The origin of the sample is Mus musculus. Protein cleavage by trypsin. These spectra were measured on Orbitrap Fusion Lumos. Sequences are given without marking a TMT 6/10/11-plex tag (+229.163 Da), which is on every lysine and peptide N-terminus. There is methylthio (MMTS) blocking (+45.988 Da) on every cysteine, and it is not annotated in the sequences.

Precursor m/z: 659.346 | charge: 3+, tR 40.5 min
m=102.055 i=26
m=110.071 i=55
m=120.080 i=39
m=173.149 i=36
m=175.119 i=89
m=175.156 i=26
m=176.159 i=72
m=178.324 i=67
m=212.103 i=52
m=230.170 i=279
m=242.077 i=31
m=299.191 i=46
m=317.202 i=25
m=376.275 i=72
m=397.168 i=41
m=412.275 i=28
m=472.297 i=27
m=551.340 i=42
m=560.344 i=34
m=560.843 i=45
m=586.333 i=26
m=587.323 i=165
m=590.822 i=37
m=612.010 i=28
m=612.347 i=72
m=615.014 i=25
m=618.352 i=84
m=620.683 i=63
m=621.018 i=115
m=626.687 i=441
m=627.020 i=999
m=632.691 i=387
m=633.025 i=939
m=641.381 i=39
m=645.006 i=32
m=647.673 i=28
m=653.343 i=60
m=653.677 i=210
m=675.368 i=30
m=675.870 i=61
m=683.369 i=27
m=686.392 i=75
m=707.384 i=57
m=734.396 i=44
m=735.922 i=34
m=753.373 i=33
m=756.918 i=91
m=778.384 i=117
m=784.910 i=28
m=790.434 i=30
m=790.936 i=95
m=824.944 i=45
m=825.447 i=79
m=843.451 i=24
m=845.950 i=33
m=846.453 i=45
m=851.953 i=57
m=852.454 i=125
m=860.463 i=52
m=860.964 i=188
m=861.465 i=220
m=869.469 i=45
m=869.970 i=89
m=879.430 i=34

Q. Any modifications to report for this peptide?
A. Yes (phosphorylation on S1).

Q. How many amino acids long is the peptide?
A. 13 residues in total.

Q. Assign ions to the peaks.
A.
Imm-E: 102.055
Imm-F: 120.080
y1: 175.119
tag ion: 230.170
b1: 397.168
b2-H3PO4: 412.275
b6-H2O 2+: 590.822
precursor-H3PO4 3+: 626.687
precursor-H2O 3+: 653.343
y10 2+: 683.369
y7: 778.384
y12 2+: 790.434
y8: 879.430

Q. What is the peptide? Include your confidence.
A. S(+79.97)LTEKTPTGNFSR
Probability correct: 0.90
Alternative assignments: SLT(+79.97)EKTPTGNFSR (0.05)

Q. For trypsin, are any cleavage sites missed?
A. Missed cleavage count: 1; located after K5.

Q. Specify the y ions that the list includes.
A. y1, y7, y8, y10 and y12.